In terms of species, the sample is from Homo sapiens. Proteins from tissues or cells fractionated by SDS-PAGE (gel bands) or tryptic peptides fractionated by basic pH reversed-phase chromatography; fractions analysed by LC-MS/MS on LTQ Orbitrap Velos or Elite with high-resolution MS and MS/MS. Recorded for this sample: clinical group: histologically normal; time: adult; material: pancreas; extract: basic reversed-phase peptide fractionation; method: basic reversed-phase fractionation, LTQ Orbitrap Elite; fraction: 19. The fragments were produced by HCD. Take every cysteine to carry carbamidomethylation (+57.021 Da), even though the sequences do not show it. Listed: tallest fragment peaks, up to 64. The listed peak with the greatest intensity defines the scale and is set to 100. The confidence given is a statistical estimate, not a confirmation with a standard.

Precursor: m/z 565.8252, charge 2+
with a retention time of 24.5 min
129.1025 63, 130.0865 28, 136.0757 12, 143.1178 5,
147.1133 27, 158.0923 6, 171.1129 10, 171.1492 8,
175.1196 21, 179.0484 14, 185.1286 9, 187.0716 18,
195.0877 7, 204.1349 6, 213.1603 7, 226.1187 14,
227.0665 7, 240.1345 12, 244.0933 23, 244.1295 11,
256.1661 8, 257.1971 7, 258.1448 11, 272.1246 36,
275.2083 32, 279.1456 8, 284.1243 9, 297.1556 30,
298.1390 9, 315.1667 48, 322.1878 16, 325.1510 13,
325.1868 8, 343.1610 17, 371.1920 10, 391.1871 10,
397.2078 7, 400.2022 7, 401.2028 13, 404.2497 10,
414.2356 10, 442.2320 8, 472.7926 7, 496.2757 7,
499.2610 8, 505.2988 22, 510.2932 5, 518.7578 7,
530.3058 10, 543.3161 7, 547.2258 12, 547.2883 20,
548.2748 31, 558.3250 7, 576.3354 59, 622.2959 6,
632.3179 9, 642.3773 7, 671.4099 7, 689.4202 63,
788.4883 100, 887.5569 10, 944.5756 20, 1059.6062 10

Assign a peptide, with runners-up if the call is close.
AN(deam)GVVLATEKK
P(correct): 0.99

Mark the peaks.
147.1133 = y1, 275.2083 = y2, 404.2497 = y3, 505.2988 = y4, 576.3354 = y5, 689.4202 = y6, 788.4883 = y7, 887.5569 = y8, 944.5756 = y9, 472.7926 = y9^2, 1059.6062 = y10, 530.3058 = y10^2, 187.0716 = b2, 244.0933 = b3, 343.1610 = b4, 442.2320 = b5, 129.1025 = y1-18, 130.0865 = y1-17, 257.1971 = y2-18, 558.3250 = y5-18, 671.4099 = y6-18, 227.0665 = b3-17, 325.1510 = b4-18, 315.1667 = a4, 414.2356 = a5, 185.1286 = internal-LA, 213.1603 = internal-VL, 240.1345 = internal-EK-18, 256.1661 = internal-GVV, 258.1448 = internal-EK, 272.1246 = internal-N(deam)GV, 371.1920 = internal-N(deam)GVV